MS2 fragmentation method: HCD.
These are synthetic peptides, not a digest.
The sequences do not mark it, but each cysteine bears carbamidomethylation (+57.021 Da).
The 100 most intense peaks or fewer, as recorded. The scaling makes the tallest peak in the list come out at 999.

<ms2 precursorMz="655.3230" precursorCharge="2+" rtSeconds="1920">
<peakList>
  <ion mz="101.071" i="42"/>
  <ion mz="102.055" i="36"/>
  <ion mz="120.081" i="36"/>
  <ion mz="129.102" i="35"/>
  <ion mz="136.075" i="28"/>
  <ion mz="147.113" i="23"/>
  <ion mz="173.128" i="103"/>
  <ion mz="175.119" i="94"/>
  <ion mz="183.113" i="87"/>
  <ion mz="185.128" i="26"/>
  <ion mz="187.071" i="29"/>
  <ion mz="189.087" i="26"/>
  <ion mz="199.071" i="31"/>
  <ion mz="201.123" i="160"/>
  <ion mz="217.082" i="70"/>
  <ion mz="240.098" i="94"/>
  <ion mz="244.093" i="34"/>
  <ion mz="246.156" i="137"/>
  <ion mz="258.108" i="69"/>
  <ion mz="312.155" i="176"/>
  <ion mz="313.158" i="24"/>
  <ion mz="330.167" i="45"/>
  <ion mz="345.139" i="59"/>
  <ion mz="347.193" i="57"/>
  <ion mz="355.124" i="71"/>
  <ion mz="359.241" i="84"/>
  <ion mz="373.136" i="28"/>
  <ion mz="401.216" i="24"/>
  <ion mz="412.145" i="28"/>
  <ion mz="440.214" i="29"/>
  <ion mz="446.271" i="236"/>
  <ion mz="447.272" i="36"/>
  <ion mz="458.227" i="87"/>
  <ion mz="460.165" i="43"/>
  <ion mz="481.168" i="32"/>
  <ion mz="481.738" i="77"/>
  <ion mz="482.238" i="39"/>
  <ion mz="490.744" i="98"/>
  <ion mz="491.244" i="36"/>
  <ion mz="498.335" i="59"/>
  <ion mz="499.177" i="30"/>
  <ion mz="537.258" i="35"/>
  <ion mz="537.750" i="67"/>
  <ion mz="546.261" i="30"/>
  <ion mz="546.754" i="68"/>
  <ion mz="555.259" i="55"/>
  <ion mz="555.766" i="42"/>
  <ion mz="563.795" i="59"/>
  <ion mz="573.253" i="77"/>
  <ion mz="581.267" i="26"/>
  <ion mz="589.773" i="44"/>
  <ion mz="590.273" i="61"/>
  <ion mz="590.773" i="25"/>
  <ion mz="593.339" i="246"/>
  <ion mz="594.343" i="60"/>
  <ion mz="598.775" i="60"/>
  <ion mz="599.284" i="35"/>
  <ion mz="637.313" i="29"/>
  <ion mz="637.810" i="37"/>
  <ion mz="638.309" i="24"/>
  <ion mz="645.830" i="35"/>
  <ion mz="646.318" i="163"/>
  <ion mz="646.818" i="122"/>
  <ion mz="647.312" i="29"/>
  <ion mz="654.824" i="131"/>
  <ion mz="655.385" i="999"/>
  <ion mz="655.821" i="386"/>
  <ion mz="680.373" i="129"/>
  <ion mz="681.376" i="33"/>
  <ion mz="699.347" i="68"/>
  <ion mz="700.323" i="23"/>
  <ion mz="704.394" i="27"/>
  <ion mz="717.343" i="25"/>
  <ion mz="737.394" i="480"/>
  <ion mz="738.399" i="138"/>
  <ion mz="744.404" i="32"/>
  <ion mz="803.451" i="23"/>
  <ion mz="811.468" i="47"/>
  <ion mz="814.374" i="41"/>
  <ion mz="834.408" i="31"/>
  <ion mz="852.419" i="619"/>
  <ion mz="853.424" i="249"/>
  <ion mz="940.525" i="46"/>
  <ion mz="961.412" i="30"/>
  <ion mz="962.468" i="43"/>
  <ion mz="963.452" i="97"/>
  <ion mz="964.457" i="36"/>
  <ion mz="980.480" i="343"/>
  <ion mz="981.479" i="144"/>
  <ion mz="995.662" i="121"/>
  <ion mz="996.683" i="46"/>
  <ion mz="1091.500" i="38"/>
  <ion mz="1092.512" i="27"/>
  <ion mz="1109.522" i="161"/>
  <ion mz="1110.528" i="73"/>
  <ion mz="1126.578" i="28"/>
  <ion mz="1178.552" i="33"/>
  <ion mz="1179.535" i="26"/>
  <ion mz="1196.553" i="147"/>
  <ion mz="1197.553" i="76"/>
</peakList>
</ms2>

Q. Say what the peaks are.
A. 101.07 [Imm-Q], 102.06 [Imm-E], 120.08 [Imm-F], 173.13 [a2], 175.12 [y1], 183.11 [b2-H2O], 185.13 [internal LA], 189.09 [internal SE-CO], 199.07 [internal SE-H2O], 201.12 [b2], 217.08 [internal SE], 240.10 [internal EQ-H2O], 244.09 [internal QD], 246.16 [y2], 258.11 [internal EQ], 312.16 [b3-H2O], 313.16 [b3-H2O M+1], 330.17 [b3], 345.14 [internal SEQ], 355.12 [internal EQD-H2O], 359.24 [y3], 373.14 [internal EQD], 440.21 [b4-H2O], 446.27 [y4], 447.27 [y4 M+1], 458.23 [b4], 460.17 [internal SEQD], 481.74 [y9-H2O++], 482.24 [y9-H2O++ M+1], 490.74 [y9++], 491.24 [y9++ M+1], 546.26 [y10-H2O++], 546.75 [y10-NH3++], 555.26 [y10++], 555.77 [y10++ M+1], 573.25 [b5], 589.77 [y11-H2O++], 590.27 [y11-NH3++], 590.77 [y11-NH3++ M+1], 593.34 [y5], 594.34 [y5 M+1], 598.78 [y11++], 646.32 [precursor-H2O++], 646.82 [precursor-H2O++ M+1], 680.37 [y6], 681.38 [y6 M+1], 737.39 [y7], 738.40 [y7 M+1], 834.41 [y8-H2O], 852.42 [y8], 853.42 [y8 M+1], 962.47 [y9-H2O], 963.45 [y9-NH3], 964.46 [y9-NH3 M+1], 980.48 [y9], 981.48 [y9 M+1], 1109.52 [y10], 1110.53 [y10 M+1], 1178.55 [y11-H2O], 1179.54 [y11-NH3], 1196.55 [y11], 1197.55 [y11 M+1]

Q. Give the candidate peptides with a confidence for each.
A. LSEQDGSFSLAR (confidence 99%)

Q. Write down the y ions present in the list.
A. y1, y2, y3, y4, y5, y6, y7, y8, y9, y10 and y11.

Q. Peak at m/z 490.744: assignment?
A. The ion at m/z 490.744 is y9++, corresponding to the last 9 residues (QDGSFSLAR), charge 2+.